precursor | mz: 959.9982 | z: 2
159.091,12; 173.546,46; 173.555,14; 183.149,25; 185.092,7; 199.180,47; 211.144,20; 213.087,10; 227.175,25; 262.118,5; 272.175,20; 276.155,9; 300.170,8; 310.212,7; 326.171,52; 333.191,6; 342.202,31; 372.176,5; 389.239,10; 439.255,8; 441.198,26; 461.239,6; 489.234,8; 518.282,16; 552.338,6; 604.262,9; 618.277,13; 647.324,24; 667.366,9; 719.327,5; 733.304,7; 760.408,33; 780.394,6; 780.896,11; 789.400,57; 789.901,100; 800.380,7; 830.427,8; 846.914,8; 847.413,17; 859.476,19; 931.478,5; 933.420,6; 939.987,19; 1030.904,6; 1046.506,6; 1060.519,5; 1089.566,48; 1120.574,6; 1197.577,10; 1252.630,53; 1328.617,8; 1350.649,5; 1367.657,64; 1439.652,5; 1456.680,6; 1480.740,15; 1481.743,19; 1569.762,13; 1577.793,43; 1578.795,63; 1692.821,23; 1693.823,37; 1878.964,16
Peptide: LLDPLDYETVIEELEK
Est. probability: 99%
Modified residues: none; Theoretical neutral mass: 1917.9823 Da; Precursor mass error: -0.2 ppm; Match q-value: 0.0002; Organism: Mus musculus; Precursor neutral mass: 1917.982 Da; Order not shown by the fragments: E8-T9, E15-K16
Assignments:
183.149 int. PL-CO
185.092 int. DP-CO
199.180 a2
211.144 int. PL
213.087 int. DP
227.175 b2
276.155 y2
326.171 int. LDP
342.202 b3
372.176 int. IEE
389.239 y3
439.255 b4
441.198 int. DPLD
489.234 int. PLDY
518.282 y4
552.338 b5
618.277 int. PLDYE
647.324 y5
667.366 b6
719.327 int. PLDYET
760.408 y6
780.394 y13-H2O++
780.896 y13-H2O++ isotope
789.400 y13++
789.901 y13++ isotope
830.427 b7
846.914 y14++
859.476 y7
1060.519 b9
1089.566 y9
1252.630 y10
1367.657 y11
1480.740 y12
1481.743 y12 isotope
1577.793 y13
1578.795 y13 isotope
1692.821 y14
1693.823 y14 isotope

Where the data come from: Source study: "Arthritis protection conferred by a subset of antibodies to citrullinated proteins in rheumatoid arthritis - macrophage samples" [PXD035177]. The sample material stems from Mus musculus. Experimental condition: material: macrophage protein extract; treatment: LPS stimulation overnight; dose: 500 ng/ml LPS; extract: immunoprecipitation with biotinylated monoclonal antibody. Cleavage enzyme: trypsin. Fragment spectra were generated by HCD and measured on Orbitrap Fusion Lumos.